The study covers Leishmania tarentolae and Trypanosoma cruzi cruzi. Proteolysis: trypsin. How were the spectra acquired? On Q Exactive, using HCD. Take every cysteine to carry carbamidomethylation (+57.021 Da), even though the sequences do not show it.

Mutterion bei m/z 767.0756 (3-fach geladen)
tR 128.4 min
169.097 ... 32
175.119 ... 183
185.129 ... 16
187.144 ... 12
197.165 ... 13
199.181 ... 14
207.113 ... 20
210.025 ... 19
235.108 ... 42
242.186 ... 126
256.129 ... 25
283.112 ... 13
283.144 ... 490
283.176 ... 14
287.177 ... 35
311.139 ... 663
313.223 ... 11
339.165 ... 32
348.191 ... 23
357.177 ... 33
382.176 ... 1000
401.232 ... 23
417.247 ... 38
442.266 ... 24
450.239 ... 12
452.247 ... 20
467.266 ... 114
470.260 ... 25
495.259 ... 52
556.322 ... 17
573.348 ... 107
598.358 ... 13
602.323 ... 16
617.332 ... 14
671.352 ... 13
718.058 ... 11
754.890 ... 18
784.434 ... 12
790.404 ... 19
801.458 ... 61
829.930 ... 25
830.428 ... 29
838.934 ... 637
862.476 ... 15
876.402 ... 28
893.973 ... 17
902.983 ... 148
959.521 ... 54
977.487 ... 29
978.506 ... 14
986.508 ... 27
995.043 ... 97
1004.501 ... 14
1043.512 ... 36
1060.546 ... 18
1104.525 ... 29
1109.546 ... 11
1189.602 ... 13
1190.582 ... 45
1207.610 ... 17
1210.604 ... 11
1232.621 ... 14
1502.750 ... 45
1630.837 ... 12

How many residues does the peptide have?
Length: 20 residues.

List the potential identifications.
FYAIKPASTIFGSDLDRLER [0.99]

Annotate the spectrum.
[(175.119, "y1"), (417.247, "y3"), (573.348, "y4"), (287.177, "y4^2"), (801.458, "y6"), (401.232, "y6^2"), (1060.546, "y9"), (1207.610, "y10"), (754.890, "y13^2"), (790.404, "y14^2"), (838.934, "y15^2"), (902.983, "y16^2"), (959.521, "y17^2"), (995.043, "y18^2"), (311.139, "b2"), (382.176, "b3"), (495.259, "b4"), (556.322, "y4-NH3"), (671.352, "y5-NH3"), (784.434, "y6-NH3"), (1043.512, "y9-NH3"), (1189.602, "y10-H2O"), (1190.582, "y10-NH3"), (829.930, "y15-H2O^2"), (830.428, "y15-NH3^2"), (893.973, "y16-H2O^2"), (283.144, "a2"), (467.266, "a4"), (169.097, "internal PA"), (185.129, "internal AI"), (207.113, "internal YA-CO"), (235.108, "internal YA"), (242.186, "internal IK"), (256.129, "internal PAS"), (313.223, "internal AIK"), (348.191, "internal YAI"), (357.177, "internal PAST"), (470.260, "internal PASTI"), (617.332, "internal PASTIF")]

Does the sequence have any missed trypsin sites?
No cut occurred after R17, so the count is 1.

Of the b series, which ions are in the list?
b2, b3 and b4.

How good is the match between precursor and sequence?
Error +1.8 ppm vs. calculated m/z 767.0742.